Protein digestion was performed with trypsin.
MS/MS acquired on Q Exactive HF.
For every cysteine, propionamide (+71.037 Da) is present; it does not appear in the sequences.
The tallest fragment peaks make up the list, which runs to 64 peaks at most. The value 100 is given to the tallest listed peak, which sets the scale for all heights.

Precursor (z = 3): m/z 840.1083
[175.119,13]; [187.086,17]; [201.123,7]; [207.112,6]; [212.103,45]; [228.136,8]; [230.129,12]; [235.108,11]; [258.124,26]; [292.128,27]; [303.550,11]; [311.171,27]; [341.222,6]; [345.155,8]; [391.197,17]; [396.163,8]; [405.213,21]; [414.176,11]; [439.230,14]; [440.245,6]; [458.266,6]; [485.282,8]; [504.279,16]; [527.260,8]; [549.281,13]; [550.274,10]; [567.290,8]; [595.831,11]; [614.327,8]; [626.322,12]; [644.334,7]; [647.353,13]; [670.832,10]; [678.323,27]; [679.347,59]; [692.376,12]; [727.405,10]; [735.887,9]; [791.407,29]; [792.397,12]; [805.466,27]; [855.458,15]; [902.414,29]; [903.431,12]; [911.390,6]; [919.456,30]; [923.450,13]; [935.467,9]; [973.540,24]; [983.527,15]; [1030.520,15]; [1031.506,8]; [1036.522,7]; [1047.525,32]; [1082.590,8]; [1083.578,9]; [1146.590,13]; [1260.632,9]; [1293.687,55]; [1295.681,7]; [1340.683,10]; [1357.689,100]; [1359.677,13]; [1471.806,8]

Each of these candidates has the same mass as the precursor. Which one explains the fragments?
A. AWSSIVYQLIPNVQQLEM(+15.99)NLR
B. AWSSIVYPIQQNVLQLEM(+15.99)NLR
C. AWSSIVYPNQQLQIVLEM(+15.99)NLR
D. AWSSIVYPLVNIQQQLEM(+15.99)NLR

A.

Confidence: confident, 99%
Peak annotations: 175.12 is y1, 549.28 is y4, 678.32 is y5, 791.41 is y6, 919.46 is y7, 1047.53 is y8, 1146.59 is y9, 1260.63 is y10, 1357.69 is y11, 679.35 is y11++, 735.89 is y12++, 258.12 is b2, 345.16 is b3, 644.33 is b6, 935.47 is b8, 485.28 is y4-CH4SO, 614.33 is y5-CH4SO, 727.41 is y6-CH4SO, 983.53 is y8-CH4SO, 1082.59 is y9-CH4SO, 1293.69 is y11-CH4SO, 670.83 is y11-NH3++, 414.18 is b4-H2O, 527.26 is b5-H2O, 626.32 is b6-H2O, 230.13 is a2, 201.12 is internal SI, 212.10 is internal PN, 292.13 is internal YQ, 311.17 is internal PNV, 391.20 is internal VYQ, 405.21 is internal YQL, 439.23 is internal PNVQ, 504.28 is internal IVYQ, 567.29 is internal PNVQQ